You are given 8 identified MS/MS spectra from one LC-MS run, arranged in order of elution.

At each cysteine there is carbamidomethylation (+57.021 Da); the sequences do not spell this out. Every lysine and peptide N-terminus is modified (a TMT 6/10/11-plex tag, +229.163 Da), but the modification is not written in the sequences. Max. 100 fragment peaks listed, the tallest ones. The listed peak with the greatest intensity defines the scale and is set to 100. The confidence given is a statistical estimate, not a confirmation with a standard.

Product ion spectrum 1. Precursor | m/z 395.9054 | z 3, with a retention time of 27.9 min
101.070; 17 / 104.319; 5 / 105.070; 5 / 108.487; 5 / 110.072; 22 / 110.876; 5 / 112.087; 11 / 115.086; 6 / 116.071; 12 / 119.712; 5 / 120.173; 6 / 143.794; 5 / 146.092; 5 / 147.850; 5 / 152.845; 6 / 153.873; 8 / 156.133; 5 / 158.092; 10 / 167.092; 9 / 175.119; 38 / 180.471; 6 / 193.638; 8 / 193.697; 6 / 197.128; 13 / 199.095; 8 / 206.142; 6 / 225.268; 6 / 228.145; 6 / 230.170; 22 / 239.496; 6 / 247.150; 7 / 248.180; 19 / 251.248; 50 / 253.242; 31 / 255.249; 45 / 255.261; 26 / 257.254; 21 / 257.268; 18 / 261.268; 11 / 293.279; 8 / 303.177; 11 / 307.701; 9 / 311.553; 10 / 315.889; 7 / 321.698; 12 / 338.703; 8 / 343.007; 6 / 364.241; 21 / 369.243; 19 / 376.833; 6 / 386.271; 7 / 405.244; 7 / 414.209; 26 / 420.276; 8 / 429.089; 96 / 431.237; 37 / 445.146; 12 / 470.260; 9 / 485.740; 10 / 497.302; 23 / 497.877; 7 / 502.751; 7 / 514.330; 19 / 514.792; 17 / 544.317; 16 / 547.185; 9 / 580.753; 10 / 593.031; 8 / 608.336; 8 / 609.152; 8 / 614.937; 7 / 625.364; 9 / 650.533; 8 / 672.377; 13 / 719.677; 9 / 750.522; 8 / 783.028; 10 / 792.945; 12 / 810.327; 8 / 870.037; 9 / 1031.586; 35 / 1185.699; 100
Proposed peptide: RQQIQQR - 95%
PTMs: only the fixed ones | Cleavages seen: 6 of 6 | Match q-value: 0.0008 | Neutral mass: 1184.694 Da
Assigned peaks: immonium Q 101.07, immonium R-NH3 112.09, y1-NH3 158.09, y1 175.12, b1++ 193.64, cleaved tag 230.17, y2 303.18, b3++ 321.70, b1 386.27, y3-NH3 414.21, y3 431.24, b2-NH3 497.30, b2 514.33, y4 544.32, b3-NH3 625.36, y5 672.38, prec 1185.70

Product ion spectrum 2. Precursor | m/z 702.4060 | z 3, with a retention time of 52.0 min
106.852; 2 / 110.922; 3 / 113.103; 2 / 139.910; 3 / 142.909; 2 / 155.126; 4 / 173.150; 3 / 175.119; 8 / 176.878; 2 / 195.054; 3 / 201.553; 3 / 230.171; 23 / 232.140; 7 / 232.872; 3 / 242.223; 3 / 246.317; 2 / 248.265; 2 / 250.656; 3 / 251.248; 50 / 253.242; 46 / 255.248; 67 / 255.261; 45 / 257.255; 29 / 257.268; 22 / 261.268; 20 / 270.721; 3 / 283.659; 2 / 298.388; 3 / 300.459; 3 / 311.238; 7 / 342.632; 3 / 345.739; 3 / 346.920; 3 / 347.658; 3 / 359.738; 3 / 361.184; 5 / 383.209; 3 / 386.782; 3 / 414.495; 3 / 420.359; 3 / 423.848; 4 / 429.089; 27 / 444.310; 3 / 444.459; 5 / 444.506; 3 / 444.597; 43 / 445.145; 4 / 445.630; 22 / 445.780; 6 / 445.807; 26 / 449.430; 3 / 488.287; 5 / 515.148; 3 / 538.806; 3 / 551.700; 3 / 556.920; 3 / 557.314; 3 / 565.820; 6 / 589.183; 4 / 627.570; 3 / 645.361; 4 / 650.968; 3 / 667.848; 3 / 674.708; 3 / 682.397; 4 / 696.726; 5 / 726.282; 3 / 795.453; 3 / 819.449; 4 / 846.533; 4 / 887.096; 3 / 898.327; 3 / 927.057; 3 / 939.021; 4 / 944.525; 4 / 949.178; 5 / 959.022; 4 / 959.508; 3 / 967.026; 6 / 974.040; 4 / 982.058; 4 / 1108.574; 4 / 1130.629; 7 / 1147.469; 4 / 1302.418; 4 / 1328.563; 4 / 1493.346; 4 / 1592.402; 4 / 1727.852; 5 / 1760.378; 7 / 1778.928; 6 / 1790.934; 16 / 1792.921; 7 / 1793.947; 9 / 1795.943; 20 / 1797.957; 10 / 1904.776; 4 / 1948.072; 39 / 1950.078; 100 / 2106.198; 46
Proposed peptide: MKQEPVKSEEGR - 90%
PTMs: only the fixed ones | Cleavages seen: 6 of 11 | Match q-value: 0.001 | Neutral mass: 2104.196 Da
Assigned peaks: y1 175.12, cleaved tag 230.17, y2 232.14, b2++ 359.74, y3 361.18, b4++ 488.29, y8-NH3++ 557.31, y8++ 565.82, prec-NH3+++ 696.73, b3 846.53, y8 1130.63

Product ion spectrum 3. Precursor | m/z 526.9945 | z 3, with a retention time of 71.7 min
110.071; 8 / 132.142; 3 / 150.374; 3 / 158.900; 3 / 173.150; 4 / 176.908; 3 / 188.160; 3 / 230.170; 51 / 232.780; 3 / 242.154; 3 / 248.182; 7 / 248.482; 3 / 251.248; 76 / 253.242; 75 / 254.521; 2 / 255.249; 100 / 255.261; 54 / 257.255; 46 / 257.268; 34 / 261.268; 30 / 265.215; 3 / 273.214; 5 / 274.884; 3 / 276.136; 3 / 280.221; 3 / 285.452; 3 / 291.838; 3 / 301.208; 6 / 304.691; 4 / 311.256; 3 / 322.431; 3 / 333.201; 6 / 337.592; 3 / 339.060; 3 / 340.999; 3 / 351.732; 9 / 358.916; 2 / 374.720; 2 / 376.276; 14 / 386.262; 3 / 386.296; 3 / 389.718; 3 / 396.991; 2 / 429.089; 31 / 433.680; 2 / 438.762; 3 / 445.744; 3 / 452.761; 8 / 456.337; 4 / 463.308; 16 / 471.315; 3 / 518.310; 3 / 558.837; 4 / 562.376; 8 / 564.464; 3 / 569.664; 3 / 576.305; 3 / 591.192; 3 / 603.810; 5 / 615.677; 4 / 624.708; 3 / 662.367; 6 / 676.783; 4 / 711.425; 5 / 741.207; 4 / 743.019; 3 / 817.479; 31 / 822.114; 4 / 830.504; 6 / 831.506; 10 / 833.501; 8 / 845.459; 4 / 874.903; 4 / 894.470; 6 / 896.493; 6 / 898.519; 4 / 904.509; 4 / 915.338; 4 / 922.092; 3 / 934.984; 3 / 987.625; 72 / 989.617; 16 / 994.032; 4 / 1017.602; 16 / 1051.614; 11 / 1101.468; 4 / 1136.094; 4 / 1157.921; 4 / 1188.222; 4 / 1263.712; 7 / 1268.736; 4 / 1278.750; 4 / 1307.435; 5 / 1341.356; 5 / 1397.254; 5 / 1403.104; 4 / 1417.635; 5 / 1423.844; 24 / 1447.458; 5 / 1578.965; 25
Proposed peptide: KDDSLVSK - 90%
PTMs: only the fixed ones | Cleavages seen: 6 of 7 | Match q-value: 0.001 | Protein: Nucleoporin NUP53 (A0A3Q2C812) | Neutral mass: 1577.962 Da
Assigned peaks: cleaved tag 230.17, b2++ 351.73, y1 376.28, b4++ 452.76, y2 463.31, b6++ 558.84, y3 562.38, b3 817.48, b4 904.51, b5 1017.60, prec 1578.97

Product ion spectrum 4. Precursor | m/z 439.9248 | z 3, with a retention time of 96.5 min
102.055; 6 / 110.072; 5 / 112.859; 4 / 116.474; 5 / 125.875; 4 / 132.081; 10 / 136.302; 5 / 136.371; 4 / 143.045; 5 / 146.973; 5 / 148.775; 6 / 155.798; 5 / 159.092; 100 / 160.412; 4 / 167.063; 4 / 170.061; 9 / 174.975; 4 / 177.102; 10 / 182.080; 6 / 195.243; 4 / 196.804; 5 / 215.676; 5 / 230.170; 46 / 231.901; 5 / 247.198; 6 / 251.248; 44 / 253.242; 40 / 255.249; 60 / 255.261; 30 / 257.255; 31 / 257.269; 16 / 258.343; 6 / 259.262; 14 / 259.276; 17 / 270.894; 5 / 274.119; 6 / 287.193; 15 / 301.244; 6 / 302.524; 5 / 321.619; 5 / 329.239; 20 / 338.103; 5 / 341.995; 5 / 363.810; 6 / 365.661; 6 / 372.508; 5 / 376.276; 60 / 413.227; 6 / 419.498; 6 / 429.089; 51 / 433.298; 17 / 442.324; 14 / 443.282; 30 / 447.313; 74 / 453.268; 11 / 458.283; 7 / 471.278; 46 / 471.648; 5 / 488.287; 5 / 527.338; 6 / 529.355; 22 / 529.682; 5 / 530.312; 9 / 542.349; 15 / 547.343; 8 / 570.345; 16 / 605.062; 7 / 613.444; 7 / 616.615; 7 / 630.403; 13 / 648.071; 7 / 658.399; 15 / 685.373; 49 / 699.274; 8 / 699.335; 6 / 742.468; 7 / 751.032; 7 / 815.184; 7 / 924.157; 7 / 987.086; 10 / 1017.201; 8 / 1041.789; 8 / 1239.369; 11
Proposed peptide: GPSVDWAK - 99%
PTMs: only the fixed ones | Cleavages seen: 6 of 7 | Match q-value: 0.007 | Neutral mass: 1316.753 Da
Assigned peaks: immonium W 159.09, cleaved tag 230.17, b1 287.19, y1 376.28, a3 443.28, y2 447.31, b3-H2O 453.27, b3 471.28, a4 542.35, b4 570.35, b5 685.37

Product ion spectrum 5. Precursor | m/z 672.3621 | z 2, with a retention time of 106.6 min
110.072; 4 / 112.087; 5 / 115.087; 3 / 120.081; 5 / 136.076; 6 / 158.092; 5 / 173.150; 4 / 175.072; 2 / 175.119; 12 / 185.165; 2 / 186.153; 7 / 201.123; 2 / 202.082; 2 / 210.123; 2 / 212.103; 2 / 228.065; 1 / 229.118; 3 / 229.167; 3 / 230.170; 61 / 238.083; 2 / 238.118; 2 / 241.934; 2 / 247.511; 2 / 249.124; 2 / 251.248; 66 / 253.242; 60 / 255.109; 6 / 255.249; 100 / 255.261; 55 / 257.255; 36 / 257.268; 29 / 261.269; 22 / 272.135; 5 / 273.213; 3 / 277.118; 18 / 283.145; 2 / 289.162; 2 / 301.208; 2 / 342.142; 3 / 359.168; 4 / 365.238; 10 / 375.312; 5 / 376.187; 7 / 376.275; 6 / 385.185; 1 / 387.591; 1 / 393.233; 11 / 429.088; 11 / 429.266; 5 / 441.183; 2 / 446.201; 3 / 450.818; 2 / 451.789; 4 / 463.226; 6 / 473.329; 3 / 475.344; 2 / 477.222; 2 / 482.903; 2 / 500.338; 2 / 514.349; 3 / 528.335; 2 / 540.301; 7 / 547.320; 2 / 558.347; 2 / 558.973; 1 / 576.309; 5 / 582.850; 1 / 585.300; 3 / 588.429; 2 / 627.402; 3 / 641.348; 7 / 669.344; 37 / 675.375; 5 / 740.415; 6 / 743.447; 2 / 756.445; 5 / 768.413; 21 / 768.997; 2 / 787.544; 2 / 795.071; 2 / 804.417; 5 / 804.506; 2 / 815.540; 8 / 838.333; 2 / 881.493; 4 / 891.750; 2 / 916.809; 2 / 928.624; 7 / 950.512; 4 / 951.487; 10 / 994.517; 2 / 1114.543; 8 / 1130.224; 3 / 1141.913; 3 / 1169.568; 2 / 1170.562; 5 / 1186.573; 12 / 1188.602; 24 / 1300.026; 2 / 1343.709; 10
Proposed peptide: YFEVISSNR - 99%
PTMs: only the fixed ones | Cleavages seen: 7 of 8 | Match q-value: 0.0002 | Protein: Syntrophin alpha 1 (A0A3Q2FEF8) | Neutral mass: 1342.710 Da
Assigned peaks: immonium R-NH3 112.09, immonium F 120.08, immonium Y 136.08, y1-NH3 158.09, y1 175.12, cleaved tag 230.17, y2-NH3 272.14, y2 289.16, y3-NH3 359.17, a1 365.24, internal FEV 376.19, b1 393.23, y4-NH3 446.20, y4 463.23, b2 540.30, y5 576.31, a3 641.35, b3 669.34, y6 675.38, a4 740.42, b4 768.41, y7 804.42, b5 881.49, b6-H2O 950.51, y8 951.49, prec 1343.71

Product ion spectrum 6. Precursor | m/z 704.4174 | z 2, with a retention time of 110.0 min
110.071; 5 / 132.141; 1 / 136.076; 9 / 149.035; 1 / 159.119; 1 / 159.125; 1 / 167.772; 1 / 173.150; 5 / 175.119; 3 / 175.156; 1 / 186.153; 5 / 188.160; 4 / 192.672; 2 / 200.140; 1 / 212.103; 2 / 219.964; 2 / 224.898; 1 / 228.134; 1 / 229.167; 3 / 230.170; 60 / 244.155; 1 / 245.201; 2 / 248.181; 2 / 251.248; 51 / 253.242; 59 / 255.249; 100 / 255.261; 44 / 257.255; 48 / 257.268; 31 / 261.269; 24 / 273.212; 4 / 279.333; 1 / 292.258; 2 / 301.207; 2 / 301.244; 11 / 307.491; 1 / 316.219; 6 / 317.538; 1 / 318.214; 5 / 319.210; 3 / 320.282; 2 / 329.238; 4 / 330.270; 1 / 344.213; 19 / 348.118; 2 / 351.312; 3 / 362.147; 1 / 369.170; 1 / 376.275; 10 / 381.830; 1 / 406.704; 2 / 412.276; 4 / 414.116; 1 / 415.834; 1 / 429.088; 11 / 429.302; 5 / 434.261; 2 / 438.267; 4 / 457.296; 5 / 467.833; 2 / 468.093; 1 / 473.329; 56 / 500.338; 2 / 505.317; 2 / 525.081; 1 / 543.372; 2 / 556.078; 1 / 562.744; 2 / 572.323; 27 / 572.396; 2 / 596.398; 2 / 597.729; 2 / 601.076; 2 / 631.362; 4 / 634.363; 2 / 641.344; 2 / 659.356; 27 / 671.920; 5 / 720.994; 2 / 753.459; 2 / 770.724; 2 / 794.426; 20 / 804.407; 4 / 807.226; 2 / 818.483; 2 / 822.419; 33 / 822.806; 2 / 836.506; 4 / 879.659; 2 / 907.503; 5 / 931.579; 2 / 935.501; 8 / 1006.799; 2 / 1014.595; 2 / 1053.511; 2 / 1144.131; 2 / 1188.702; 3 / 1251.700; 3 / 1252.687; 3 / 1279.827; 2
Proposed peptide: NIDSYIPK - 99%
PTMs: only the fixed ones | Cleavages seen: 7 of 7 | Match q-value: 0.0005 | Protein: Desmoplakin a (A0A3Q2DHX6) | Neutral mass: 1406.820 Da
Assigned peaks: immonium Y 136.08, cleaved tag 230.17, a1 316.22, b1 344.21, y1 376.28, a2 429.30, b2 457.30, y2 473.33, b3 572.32, a4 631.36, b4-H2O 641.34, b4 659.36, a5 794.43, b5-H2O 804.41, b5 822.42, y5 836.51, a6 907.50, b6 935.50

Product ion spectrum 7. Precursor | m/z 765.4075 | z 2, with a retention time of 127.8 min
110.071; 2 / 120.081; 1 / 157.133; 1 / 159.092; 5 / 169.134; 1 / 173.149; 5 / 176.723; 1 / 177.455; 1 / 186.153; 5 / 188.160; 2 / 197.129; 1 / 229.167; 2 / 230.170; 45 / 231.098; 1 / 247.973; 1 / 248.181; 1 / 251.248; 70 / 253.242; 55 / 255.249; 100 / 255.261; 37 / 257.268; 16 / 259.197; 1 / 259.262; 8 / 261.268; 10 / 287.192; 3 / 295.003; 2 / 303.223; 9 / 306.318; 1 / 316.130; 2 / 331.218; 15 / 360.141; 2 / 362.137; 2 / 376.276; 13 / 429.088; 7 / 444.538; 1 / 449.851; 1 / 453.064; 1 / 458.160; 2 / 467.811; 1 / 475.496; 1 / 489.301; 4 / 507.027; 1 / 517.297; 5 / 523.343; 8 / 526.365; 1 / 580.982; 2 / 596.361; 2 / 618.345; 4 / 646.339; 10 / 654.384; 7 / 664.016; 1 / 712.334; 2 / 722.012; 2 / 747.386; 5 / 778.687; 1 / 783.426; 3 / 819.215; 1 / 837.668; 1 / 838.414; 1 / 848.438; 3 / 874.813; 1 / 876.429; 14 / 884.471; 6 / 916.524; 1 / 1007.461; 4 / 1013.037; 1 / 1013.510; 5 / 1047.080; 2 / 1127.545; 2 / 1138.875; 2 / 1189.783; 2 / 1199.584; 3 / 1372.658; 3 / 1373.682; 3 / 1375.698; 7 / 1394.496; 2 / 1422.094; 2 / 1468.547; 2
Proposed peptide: TWETEMFK - 99%
PTMs: only the fixed ones | Cleavages seen: 7 of 7 | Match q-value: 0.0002 | Protein: ferroxidase (A0A3Q2CWC1) | Neutral mass: 1528.800 Da
Assigned peaks: immonium F 120.08, immonium W 159.09, cleaved tag 230.17, a1 303.22, b1 331.22, internal ETE 360.14, internal TEM 362.14, y1 376.28, a2 489.30, b2 517.30, y2 523.34, a3 618.35, b3 646.34, y3 654.38, b4 747.39, y4 783.43, a5 848.44, b5 876.43, y5 884.47, b6 1007.46, y6 1013.51

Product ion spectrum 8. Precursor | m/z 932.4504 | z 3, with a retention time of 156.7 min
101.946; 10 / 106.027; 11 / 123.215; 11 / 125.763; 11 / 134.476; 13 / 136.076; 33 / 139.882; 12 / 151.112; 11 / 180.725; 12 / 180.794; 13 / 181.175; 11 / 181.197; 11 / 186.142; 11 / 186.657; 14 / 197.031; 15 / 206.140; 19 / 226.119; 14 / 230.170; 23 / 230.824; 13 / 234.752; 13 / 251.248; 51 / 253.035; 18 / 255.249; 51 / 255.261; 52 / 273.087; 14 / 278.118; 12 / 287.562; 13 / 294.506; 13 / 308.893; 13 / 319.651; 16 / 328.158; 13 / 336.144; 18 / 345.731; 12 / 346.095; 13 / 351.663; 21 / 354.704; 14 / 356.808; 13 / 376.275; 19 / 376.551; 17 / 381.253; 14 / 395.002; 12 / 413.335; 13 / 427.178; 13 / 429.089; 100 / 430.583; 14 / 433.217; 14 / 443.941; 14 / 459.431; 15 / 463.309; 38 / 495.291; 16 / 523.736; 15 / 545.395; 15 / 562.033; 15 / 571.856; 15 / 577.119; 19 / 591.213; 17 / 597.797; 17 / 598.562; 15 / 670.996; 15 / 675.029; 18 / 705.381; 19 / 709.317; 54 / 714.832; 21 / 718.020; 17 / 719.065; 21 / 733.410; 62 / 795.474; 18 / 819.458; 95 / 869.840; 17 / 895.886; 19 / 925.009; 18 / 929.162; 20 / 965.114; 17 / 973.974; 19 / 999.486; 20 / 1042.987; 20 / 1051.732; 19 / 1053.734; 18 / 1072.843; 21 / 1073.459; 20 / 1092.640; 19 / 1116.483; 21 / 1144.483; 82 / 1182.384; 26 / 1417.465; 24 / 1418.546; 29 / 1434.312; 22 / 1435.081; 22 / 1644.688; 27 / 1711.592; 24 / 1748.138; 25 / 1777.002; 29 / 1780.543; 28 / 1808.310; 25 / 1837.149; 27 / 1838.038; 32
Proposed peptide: FDGCYSNALEQELGYPQMSK - 90%
PTMs: only the fixed ones | Cleavages seen: 7 of 19 | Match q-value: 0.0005 | Protein: Alpha-galactosidase (A0A3Q2CIR8) | Neutral mass: 2794.329 Da
Assigned peaks: immonium Y 136.08, cleaved tag 230.17, y1 376.28, y2 463.31, y10++ 705.38, b4 709.32, y5 819.46, b7 1073.46, b8 1144.48

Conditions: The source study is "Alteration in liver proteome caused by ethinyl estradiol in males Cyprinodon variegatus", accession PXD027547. Taxonomy: Cyprinodon variegatus. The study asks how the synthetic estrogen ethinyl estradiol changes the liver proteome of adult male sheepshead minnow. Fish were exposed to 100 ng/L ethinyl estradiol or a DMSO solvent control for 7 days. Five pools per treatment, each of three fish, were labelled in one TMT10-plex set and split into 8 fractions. Liver proteins extracted in urea/thiourea/CHAPS by sonication, acetone precipitated, trypsin digested, TMT10-plex labelled, pooled, high-pH reversed-phase fractionated into 8 fractions; nanoLC (EASY-nLC) ESI-MS/MS on LTQ Orbitrap Elite. Recorded for this sample: run type: fraction series; material: liver; sex: male; TMT mix: 5 ethinyl estradiol 100 ng/L pools and 5 solvent control (DMSO) pools; time: 7 days exposure. Digestion enzyme: trypsin. What were the spectra measured on? LTQ Orbitrap Elite.